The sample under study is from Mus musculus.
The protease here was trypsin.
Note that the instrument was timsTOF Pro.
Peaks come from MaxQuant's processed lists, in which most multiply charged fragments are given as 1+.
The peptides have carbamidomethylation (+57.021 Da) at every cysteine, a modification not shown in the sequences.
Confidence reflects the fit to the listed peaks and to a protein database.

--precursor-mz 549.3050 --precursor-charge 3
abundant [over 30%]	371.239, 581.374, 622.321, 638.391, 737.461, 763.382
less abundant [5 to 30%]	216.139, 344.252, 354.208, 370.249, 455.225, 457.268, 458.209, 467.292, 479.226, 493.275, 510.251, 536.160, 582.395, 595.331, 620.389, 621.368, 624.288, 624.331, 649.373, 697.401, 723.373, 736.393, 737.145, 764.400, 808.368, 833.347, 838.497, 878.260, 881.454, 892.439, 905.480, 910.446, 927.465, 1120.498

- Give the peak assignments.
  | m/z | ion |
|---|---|
| 354.208 | y3-NH3+ |
| 371.239 | y3+ |
| 455.225 | b7++ |
| 467.292 | y4-NH3+ |
| 493.275 | b4+ |
| 581.374 | y5+ |
| 621.368 | y6-NH3+ |
| 622.321 | b5+ |
| 638.391 | y6+ |
| 736.393 | b13++ |
| 737.461 | y7+ |

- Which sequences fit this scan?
  HLELEWTVGPIPVR
Estimated confidence: very high
Not ruled out: none in contention

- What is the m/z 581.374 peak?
  Peak m/z 581.374 -> y5+: the last 5 residues (PIPVR), charge 1+.

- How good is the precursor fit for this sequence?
  Calc. m/z 549.3069, error -3.4 ppm.

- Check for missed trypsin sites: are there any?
  Zero missed sites.

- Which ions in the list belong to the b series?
  b4, b5, b7 and b13.